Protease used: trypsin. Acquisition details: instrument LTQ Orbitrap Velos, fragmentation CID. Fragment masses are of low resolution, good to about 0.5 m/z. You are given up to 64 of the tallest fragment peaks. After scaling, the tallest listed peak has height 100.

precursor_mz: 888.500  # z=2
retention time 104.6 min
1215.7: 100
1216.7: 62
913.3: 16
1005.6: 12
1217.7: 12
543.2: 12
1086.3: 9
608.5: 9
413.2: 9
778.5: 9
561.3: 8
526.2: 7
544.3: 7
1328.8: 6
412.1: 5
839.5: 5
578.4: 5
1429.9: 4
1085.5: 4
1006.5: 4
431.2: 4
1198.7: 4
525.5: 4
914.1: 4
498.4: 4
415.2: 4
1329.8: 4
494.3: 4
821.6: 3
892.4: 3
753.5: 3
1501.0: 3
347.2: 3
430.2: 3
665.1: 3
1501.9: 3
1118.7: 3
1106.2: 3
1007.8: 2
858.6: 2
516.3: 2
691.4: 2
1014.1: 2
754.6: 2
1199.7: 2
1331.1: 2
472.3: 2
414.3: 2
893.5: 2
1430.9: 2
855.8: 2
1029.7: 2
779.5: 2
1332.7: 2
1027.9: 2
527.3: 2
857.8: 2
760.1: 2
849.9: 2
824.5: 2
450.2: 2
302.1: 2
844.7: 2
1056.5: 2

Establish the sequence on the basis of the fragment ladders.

Precursor m/z 888.500, charge 2+, neutral mass 1774.985 Da.

Series: y; read from: C-terminus; start: water plus a proton (19.018):
y(n) 450.2: +431.2 = an unread stretch
y(n) 578.4: +128.2 = K/Q
y(n) 691.4: +113.0 = L/I
y(n) 778.5: +87.1 = S
y(n) 892.4: +113.9 = N
y(n) 1005.6: +113.2 = L/I
y(n) 1118.7: +113.1 = L/I
y(n) 1215.7: +97.0 = P
y(n) 1328.8: +113.1 = L/I
y(n) 1429.9: +101.1 = T
From the last y ion to the whole peptide (MH+): 346.1 = a gap (could be C(+57.02) + W, in either order)

Stepping through the b ions from the N-terminus, beginning from a proton (1.007):
b(n) 347.2: +346.2 = a gap (could be C(+57.02) + W, in either order)
b(n) 1085.5: +738.3 = an unread stretch
b(n) 1198.7: +113.2 = L/I

Sequence with mass gaps: {346.2}TLPLLNSL(K/Q){431.2}. L is written for L/I.

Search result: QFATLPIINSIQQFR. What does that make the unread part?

346.2 Da is QFA, whose residues add up to 346.164.
431.2 Da is QFR, whose residues add up to 431.228.
Total: 1774.973 Da calculated, 1774.985 Da from the precursor.

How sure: 0.90
Interpreted peaks:
ion	m/z
y(3)	450.2
y(4)	578.4
y(5)	691.4
y(6)	778.5
y(7)	892.4
y(8)	1005.6
y(9)	1118.7
y(10)	1215.7
y(10)++	608.5
y(11)	1328.8
y(11)++	665.1
y(12)	1429.9
b(3)	347.2
b(10)	1085.5
b(11)	1198.7
b(4)-H2O	430.2
b(4)-NH3	431.2
b(5)-H2O	543.2
b(7)-H2O	753.5
y(6) iso1	779.5
y(7) iso1	893.5
y(8) iso1	1006.5
b(11) iso1	1199.7
y(10) iso1	1216.7
y(11) iso1	1329.8
y(12) iso1	1430.9